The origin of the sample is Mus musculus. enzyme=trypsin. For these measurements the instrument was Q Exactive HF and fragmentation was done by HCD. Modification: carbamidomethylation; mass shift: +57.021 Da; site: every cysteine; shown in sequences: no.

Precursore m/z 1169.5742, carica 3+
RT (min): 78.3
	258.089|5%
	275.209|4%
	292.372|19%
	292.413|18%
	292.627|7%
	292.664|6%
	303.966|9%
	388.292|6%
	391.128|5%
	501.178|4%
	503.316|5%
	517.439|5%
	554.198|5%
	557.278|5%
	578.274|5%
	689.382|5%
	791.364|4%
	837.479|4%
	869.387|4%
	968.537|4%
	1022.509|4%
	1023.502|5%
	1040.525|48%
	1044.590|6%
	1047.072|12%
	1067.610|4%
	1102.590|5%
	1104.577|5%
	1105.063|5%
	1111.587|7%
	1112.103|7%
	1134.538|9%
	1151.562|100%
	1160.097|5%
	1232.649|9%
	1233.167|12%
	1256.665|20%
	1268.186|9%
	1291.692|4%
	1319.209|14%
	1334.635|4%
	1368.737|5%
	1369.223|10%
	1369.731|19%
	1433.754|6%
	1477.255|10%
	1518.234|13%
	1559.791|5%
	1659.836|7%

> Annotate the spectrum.
y2 (275.209); y3 (388.292); y4 (503.316); y6 (689.382); y9 (1044.590); y11 (1256.665); y12 (1369.731); y18 2+ (1047.072); y19 2+ (1111.587); y21 2+ (1232.649); y22 2+ (1268.186); y24 2+ (1369.223); y25 2+ (1433.754); y26 2+ (1477.255); y29 2+ (1659.836); b4 (391.128); b5 (554.198); y19-H2O 2+ (1102.590); b3-H2O (258.089)

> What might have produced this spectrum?
GMSDYSETTAEIEPVERLEIPDLELADDLKK
Assignment confidence: confident

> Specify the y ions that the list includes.
y2, y3, y4, y6, y9, y11, y12, y18, y19, y21, y22, y24, y25, y26 and y29.

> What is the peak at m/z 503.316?
m/z 503.316 = y4; the last 4 residues (DLKK), charge 1+.

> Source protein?
Titin (Ttn, A2ASS6), residues 31213 to 31243.